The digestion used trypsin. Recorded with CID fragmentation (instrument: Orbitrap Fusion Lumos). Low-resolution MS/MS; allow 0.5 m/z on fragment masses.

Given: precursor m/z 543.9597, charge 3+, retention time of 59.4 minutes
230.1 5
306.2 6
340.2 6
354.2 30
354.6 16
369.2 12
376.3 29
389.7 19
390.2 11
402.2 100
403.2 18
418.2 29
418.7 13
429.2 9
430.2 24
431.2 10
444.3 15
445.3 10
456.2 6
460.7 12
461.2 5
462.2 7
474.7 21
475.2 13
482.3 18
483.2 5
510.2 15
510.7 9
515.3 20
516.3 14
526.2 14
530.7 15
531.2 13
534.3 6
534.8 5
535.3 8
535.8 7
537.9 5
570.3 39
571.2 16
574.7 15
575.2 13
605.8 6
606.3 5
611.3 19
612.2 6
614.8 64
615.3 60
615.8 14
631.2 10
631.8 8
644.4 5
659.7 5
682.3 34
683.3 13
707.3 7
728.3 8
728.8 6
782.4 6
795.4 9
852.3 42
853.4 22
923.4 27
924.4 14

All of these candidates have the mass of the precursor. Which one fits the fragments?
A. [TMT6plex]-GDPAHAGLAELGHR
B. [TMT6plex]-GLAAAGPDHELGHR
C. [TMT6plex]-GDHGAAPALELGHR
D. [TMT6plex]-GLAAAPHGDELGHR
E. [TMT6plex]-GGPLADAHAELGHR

Candidate A. Matching the b and y ions to the spectrum gives 23 for A, 10 for B, 13 for C, 11 for D and 12 for E.

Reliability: very high
Peaks accounted for: y5 2+ at 306.2; b5 2+ or y10 3+ at 354.2; y3 at 369.2; b2 at 402.2; b2 13C at 403.2; y9 2+ at 462.2; b8 2+ at 474.7; y4 at 482.3; y4 13C at 483.2; b9 2+ at 510.2; y10 2+ at 530.7; b4 at 570.3; b4 13C at 571.2; b10 2+ at 574.7; y12-H2O 2+ at 605.8; y5 at 611.3; y5 13C at 612.2; y12 2+ at 614.8; b11 2+ at 631.2; b12 2+ at 659.7; y6 at 682.3; y6 13C at 683.3; b5 at 707.3; b13 2+ at 728.3; y7 at 795.4; y8 at 852.3; y8 13C at 853.4; y9 at 923.4; y9 13C at 924.4